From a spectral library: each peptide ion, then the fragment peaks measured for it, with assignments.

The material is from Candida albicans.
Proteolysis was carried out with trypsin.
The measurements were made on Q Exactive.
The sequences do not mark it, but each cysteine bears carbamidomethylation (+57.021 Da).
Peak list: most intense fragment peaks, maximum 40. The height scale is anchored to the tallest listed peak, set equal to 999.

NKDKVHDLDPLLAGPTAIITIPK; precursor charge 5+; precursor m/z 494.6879
171.113:93
181.097:110
183.113:87
187.144:103
200.139:246
226.119:78 (b2-NH3)
226.155:111 (y2-H2O)
228.134:74
238.119:147
244.166:874 (y2)
309.156:87
458.298:341 (y4)
571.382:408 (y5)
600.348:319
684.469:83 (y6)
701.397:171
702.392:82
755.506:86 (y7)
766.392:79
848.465:132
953.609:145 (y9)
963.479:188
970.493:100
1021.532:117
1047.516:369 (b9-H2O)
1065.529:896 (b9)
1133.596:650
1162.584:515 (b10)
1247.683:180 (a11)
1257.658:141 (b11-H2O)
1270.655:536
1275.670:999 (b11)
1388.769:541
1417.735:125
1441.772:95 (b13-H2O)
1459.789:548 (b13)
1516.811:528 (b14)
1532.761:102
1632.818:511
1695.921:306
Match confidence: 99%

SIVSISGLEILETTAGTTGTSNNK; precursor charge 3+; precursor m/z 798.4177
173.129:484 (a2)
201.123:546 (b2)
243.136:75 (int(LE))
255.170:75
282.181:67 (b3-H2O)
300.191:104 (b3)
351.205:79
369.215:222 (b4-H2O)
375.200:76 (y3)
387.186:62 (int(SGLE))
387.227:107 (b4)
440.254:93
462.234:136 (y4)
482.300:82 (b5-H2O)
500.271:84
563.279:68 (y5)
569.298:128
598.274:62
613.356:90
620.300:275 (y6)
671.322:70
678.603:79
682.380:101
721.360:211 (y7)
809.666:60
822.398:219 (y8)
861.416:118 (y9-H2O)
862.401:76 (y9-NH3)
879.418:999 (y9)
881.434:103
886.484:103 (b9)
933.454:117
950.459:511 (y10)
1051.508:167 (y11)
1152.573:136
1263.576:148 (y13-H2O)
1281.607:134 (y13)
1282.554:86
1377.665:105 (y14-NH3)
1395.696:112
Match confidence: 99%